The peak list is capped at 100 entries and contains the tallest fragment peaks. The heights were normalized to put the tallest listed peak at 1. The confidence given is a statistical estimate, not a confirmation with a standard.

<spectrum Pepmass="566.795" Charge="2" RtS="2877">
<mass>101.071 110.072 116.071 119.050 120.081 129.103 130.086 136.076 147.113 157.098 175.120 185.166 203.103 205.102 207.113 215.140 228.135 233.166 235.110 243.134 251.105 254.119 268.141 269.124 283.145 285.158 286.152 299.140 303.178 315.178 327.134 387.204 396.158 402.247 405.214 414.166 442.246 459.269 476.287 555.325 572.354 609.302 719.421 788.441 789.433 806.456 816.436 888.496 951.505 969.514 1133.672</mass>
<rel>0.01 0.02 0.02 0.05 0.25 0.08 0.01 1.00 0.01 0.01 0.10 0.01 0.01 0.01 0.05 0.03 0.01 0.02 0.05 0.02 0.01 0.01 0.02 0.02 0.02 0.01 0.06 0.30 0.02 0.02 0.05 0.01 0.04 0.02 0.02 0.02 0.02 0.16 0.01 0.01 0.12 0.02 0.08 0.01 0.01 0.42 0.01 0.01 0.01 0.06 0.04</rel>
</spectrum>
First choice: YYSFIGVQR
Estimated probability: 99%
Other possibilities: none found
PTMs: none; Molecular formula: C54H77N13O14; Theoretical neutral mass: 1131.5713 Da; Bonds covered: 8 of 8; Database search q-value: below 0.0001; Protein: Phosphate/phosphite/phosphonate ABC transporter, periplasmic binding protein (HMPREF9195_00024, A0AA87TFY4); Neutral mass: 1131.575 Da; Order not shown by the fragments: none
Fragment assignments: [(101.07, "immonium Q"), (120.08, "immonium F"), (129.10, "int GV-CO"), (136.08, "immonium Y"), (157.10, "int GV"), (175.12, "y1"), (207.11, "int SF-CO"), (228.14, "int VQ"), (235.11, "int SF"), (251.11, "int YS"), (285.16, "int GVQ"), (286.15, "y2-NH3"), (299.14, "a2"), (303.18, "y2"), (327.13, "b2"), (396.16, "b3-H2O"), (402.25, "y3"), (405.21, "int SFIG"), (414.17, "b3"), (442.25, "y4-NH3"), (459.27, "y4"), (555.33, "y5-NH3"), (572.35, "y5"), (719.42, "y6"), (788.44, "y7-H2O"), (789.43, "y7-NH3"), (806.46, "y7"), (951.51, "y8-H2O"), (969.51, "y8")]

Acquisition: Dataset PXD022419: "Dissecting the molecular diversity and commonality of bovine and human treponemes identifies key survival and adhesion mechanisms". Sample conditions: material: cell pellet. Proteins were subjected to digestion with trypsin. Measurements were performed with Q Exactive as the instrument.